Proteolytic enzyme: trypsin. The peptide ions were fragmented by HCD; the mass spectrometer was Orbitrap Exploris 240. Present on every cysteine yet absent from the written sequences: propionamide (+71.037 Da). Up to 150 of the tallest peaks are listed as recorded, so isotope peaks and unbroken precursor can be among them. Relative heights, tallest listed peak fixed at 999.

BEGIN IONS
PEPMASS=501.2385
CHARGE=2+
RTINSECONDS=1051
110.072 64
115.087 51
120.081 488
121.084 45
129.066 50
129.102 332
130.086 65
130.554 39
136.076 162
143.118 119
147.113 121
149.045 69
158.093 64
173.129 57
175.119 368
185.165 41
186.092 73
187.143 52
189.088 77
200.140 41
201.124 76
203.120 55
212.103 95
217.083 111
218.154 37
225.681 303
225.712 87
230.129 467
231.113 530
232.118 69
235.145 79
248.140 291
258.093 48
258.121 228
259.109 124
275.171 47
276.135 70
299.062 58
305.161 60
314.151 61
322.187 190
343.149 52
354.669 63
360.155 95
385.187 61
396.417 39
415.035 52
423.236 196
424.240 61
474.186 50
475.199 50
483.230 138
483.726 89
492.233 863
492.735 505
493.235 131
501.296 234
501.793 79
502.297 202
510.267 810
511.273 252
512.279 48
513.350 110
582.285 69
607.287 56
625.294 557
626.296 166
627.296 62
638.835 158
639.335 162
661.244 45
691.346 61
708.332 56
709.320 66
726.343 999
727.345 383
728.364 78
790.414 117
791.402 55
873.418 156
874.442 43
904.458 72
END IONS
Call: QFTDSTFR - 0.99
Formula: C44H64N12O15
Precursor mass error: +1.0 ppm
Bonds covered: 7 of 7
Residues whose order the peaks leave open: none
Explained peaks:
726.343 y6
492.233 parent-18^2
510.267 y4
625.294 y5
492.735 parent-18^2 iso1
120.081 imm F
727.345 y6 iso1
175.119 y1
248.140 a2
511.273 y4 iso1
258.121 b2-18
423.236 y3
322.187 y2
626.296 y5 iso1
873.418 y7
493.235 parent-18^2 iso2
259.109 b2-17
217.083 internal-TD
360.155 b3-17
189.088 internal-ST
276.135 b2
709.320 y6-17
158.093 y1-17
354.669 y6-18^2
627.296 y5 iso2
424.240 y3 iso1
305.161 y2-17
708.332 y6-18
607.287 y5-18
512.279 y4 iso2
121.084 imm F iso1